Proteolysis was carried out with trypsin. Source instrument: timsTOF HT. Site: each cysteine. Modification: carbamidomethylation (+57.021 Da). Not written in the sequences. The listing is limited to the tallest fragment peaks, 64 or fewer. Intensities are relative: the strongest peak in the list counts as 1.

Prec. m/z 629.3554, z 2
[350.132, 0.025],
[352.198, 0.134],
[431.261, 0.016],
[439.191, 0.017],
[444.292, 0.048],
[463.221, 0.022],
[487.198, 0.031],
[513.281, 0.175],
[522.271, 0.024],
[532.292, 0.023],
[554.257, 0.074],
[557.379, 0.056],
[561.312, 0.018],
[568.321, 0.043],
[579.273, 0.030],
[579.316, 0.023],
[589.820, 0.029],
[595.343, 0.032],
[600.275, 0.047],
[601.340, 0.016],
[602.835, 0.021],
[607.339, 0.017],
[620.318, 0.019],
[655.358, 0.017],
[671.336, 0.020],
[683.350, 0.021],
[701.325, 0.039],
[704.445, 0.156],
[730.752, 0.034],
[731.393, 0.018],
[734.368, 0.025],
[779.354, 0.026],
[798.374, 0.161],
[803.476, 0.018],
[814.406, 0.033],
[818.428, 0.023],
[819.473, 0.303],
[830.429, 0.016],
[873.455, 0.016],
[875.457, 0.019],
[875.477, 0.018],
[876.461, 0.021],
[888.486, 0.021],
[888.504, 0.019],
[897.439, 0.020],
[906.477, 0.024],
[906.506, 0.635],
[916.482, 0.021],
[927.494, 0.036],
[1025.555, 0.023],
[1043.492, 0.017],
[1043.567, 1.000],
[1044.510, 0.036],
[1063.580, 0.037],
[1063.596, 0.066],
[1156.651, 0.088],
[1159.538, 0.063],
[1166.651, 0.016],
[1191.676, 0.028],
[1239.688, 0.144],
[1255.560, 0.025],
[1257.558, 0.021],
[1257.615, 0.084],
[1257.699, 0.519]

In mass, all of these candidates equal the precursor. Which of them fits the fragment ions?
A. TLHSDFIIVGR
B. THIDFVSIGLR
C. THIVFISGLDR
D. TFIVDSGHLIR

Candidate A: TLHSDFIIVGR.

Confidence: 0.99
Peak labels: 1043.567 -> y9, 906.506 -> y8, 1257.699 -> parent, 819.473 -> y7, 513.281 -> y9-H2O++, 704.445 -> y6, 352.198 -> b3, 1156.651 -> y10, 554.257 -> b5, 557.379 -> y5, 444.292 -> y4, 701.325 -> b6, 927.494 -> b8, 814.406 -> b7, 487.198 -> internal HSDF, 350.132 -> internal SDF, 1025.555 -> y9-H2O, 463.221 -> internal SDFI, 888.486 -> y8-H2O